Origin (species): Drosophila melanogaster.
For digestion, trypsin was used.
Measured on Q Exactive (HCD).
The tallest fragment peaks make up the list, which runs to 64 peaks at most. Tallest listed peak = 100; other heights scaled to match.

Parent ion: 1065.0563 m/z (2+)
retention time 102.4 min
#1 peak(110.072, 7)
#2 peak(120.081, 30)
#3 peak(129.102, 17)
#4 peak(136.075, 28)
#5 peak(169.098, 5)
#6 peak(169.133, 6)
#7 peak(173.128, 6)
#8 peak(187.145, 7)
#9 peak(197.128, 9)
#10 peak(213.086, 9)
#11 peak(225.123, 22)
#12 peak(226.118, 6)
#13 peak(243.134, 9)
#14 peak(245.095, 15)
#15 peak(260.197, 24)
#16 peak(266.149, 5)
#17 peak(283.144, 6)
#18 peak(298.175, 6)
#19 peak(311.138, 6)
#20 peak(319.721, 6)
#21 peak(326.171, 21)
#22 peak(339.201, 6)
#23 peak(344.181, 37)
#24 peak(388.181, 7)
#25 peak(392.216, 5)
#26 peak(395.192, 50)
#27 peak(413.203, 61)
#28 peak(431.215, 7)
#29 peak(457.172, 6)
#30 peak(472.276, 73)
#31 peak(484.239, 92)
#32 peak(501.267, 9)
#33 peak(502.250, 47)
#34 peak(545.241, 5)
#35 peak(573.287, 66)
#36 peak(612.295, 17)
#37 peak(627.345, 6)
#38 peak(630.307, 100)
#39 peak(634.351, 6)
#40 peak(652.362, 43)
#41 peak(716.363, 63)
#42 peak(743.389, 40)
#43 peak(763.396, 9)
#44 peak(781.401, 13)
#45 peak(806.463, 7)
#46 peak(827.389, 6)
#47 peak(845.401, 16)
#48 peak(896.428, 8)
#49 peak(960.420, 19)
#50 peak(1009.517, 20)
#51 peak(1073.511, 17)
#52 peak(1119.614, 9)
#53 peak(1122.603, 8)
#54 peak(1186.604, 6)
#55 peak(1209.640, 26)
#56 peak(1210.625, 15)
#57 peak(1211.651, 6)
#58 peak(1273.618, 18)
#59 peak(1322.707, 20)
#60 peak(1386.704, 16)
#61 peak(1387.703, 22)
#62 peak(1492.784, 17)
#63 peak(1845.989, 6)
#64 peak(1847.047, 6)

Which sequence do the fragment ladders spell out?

Converting the precursor at m/z 1065.0563 (2+) to neutral mass gives 2128.098 Da.

From the C-terminus, the y series, with water plus one proton (19.018) as its origin:
y2 260.197: +241.179 = possibly K + L/I (order not shown)
y4 472.276: +212.079 = possibly D + P (order not shown)
y6 716.363: +244.087 = possibly D + E, or M(+15.99) + P (order not shown)
y7 845.401: +129.038 = E
y8 960.420: +115.019 = D
y9 1073.511: +113.091 = L/I
y10 1186.604: +113.093 = L/I
y11 1273.618: +87.014 = S
y12 1386.704: +113.086 = L/I
Step from the last y ion to MH+: 742.40 = a gap of unknown composition

Here is the b series, read from the N-terminus and starting from a proton (1.007):
b2 243.134: +242.127 = possibly E + L/I, or K + N (order not shown)
b3 344.181: +101.047 = T
b4 431.215: +87.034 = S
b5 502.250: +71.035 = A
b6 573.287: +71.037 = A
b7 630.307: +57.020 = G
b8 743.389: +113.082 = L/I

The steps fix {242.127}TSAAGLLSLLDE{244.087}{212.079}{241.179}, where a mass stands for residues that they leave open. I and L are not distinguished.

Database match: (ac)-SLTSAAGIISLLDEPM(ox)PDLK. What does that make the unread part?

- (ac)-SL: calculated 242.127, observed 242.127
- PM(ox): calculated 244.088, observed 244.087
- PD: calculated 212.080, observed 212.079
- LK: calculated 241.179, observed 241.179
Its calculated mass is 2128.097 Da, and the precursor gives 2128.098.

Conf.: 99%
Peak labels:
y2 260.197
y4 472.276
y6 716.363
y7 845.401
y8 960.420
y9 1073.511
y10 1186.604
y11 1273.618
y12 1386.704
b2 243.134
b3 344.181
b4 431.215
b5 502.250
b6 573.287
b7 630.307
b8 743.389
y1-18 129.102
y6-64 652.362
y7-18 827.389
y8-64 896.428
y9-64 1009.517
y10-64 1122.603
y11-64 1209.640
b2-18 225.123
b3-18 326.171
b4-18 413.203
b5-18 484.239
b7-18 612.295
b15-18 1492.784
int. PD 213.086
int. PM(ox) 245.095
int. PM(ox)PD 457.172
y12 iso1 1387.703